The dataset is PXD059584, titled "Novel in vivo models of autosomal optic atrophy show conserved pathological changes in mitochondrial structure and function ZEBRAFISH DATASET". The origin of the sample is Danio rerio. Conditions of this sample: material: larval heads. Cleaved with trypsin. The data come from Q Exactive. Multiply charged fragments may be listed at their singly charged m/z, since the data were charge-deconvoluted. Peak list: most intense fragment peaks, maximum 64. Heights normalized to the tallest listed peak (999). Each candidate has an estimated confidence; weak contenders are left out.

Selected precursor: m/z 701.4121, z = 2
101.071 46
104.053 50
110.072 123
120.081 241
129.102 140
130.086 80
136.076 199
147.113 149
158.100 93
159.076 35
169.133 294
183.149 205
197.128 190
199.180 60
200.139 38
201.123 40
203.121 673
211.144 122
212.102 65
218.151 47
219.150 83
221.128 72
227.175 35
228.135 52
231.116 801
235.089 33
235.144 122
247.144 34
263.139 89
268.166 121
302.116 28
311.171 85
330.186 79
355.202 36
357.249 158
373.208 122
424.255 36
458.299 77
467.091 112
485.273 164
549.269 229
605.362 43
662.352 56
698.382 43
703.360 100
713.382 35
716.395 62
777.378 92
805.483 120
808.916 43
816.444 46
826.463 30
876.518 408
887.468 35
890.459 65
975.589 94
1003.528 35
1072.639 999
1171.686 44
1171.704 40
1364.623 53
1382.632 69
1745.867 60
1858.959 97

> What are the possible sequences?
MVVPVASLFTPLK (near certain, 99%)

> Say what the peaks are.
immonium M 104.053, immonium F 120.081, y1-H2O 129.102, y1-NH3 130.086, y1 147.113, internal AS 159.076, internal VP-CO 169.133, internal PL-CO 183.149, internal VP 197.128, internal SL 201.123, a2 203.121, internal PL 211.144, b2 231.116, internal PVA 268.166, b3 330.186, y3 357.249, y4 458.299, y5 605.362, y7 805.483, y8 876.518, y9 975.589, y10 1072.639, y11 1171.704